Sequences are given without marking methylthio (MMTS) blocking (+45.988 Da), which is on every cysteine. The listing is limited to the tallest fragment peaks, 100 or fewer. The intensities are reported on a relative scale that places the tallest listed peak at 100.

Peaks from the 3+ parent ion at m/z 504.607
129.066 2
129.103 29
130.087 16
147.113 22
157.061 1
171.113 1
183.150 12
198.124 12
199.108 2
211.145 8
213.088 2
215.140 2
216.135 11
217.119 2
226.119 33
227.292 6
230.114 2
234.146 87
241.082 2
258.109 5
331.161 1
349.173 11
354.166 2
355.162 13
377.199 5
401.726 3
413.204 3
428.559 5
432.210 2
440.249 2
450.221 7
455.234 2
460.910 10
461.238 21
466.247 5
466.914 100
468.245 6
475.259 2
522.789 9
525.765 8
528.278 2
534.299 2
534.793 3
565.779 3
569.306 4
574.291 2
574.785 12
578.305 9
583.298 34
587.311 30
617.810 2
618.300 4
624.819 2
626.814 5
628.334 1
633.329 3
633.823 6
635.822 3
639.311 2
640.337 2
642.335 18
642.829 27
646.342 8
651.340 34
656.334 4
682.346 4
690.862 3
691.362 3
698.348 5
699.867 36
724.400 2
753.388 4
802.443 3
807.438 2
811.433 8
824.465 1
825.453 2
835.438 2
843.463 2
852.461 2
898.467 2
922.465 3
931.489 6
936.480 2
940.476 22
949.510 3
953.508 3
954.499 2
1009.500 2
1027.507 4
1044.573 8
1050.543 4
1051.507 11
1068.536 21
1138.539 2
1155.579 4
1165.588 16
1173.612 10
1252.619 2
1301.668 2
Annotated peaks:
147.113  y1 +K
234.146  y2 +S
349.173  y3 +N(+0.98)
450.221  y4 +T
646.342  y6 +PV
802.443  y7 +R
401.726  y7^2+
931.489  y8 +E
466.247  y8^2+
1044.573  y9 +I
522.789  y9^2+
1173.612  y10 +E
587.311  y10^2+
1301.668  y11 +Q
651.340  y11^2+
699.867  y12^2+ +P
466.914  y12^3+
211.145  b2 +LP
468.245  b4 +QE
129.103  y1-18
130.087  y1-17
216.135  y2-18
217.119  y2-17
331.161  y3-18
432.210  y4-18
628.334  y6-18
578.305  y10-18^2+
642.335  y11-18^2+
642.829  y11-17^2+
690.862  y12-18^2+
183.150  a2
440.249  a4
198.124  int PQ-28
226.119  int PQ
230.114  int QE-28
258.109  int QE
355.162  int PQE
413.204  int PVTN(+0.98)
528.278  int EIER
753.388  int PQEIER
691.362  y12-18^2+ M+1
Best hit: LPQEIERPVTN(+0.98)SK (99%)
Monoisotopic mass: 1510.7991 Da
Share of listed intensity explained: 67%
Backbone bonds with an ion: 11 of 12
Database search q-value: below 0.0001
Neutral mass: 1510.799 Da

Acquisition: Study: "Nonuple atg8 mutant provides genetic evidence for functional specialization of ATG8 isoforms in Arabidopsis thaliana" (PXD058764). Source species: Arabidopsis thaliana. Digestion enzyme: trypsin. How were the spectra acquired? On Orbitrap Exploris 480, using HCD.